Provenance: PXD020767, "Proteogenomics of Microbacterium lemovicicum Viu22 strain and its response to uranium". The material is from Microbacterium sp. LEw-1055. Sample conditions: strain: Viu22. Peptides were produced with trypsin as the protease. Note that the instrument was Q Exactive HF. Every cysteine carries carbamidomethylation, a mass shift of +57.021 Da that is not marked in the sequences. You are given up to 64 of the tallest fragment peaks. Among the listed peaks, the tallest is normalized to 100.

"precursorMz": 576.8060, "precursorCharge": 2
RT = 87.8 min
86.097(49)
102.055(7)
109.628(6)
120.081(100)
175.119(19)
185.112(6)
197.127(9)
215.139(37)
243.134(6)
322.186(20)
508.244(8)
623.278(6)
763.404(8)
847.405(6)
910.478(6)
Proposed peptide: EIFAQLEFR
Confidence: secure
Modifications: none
Elemental formula: C54H81N13O15
Neutral mass: 1151.597 Da
Order not fixed by the main ion series: E1-I2, A4-E7
Identified fragments: 175.119 is y1 | 322.186 is y2 | 763.404 is y6 | 910.478 is y7 | 243.134 is b2 | 102.055 is a1 | 215.139 is a2 | 86.097 is imm(L/I) | 120.081 is imm(F)